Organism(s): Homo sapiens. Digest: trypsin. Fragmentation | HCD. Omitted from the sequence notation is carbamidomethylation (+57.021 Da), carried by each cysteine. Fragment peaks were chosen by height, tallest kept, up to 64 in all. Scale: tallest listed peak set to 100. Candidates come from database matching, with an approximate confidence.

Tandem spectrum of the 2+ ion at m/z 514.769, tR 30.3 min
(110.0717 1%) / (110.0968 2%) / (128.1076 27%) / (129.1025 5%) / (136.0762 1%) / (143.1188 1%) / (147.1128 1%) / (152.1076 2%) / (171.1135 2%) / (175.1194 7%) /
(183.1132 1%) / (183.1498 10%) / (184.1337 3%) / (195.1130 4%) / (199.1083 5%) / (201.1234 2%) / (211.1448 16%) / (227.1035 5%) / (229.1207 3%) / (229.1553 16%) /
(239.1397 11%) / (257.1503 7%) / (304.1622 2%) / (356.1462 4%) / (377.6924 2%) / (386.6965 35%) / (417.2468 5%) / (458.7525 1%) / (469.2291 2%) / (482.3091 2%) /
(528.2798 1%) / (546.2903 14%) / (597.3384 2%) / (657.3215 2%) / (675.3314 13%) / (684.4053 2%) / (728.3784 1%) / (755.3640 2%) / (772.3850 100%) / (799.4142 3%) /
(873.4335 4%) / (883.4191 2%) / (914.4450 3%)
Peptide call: (ac)-LTPEEIER
Match confidence: almost certain
Other contenders: -
Modifications: acetylation on the N-terminus
Molecular formula: C44H73N11O17
Monoisotopic mass: 1027.5186 Da
Bond coverage: 7 of 7
Order not shown by the fragments: none
Ion assignments: 175.1194 [y1], 304.1622 [y2], 417.2468 [y3], 546.2903 [y4], 675.3314 [y5], 772.3850 [y6], 386.6965 [y6²⁺], 873.4335 [y7], 257.1503 [b2], 528.2798 [y4-H2O], 657.3215 [y5-H2O], 755.3640 [y6-NH3], 377.6924 [y6-H2O²⁺], 239.1397 [b2-H2O], 128.1076 [a1], 229.1553 [a2], 171.1135 [internal TP-CO], 199.1083 [internal TP], 227.1035 [internal PE], 356.1462 [internal PEE], 469.2291 [internal PEEI]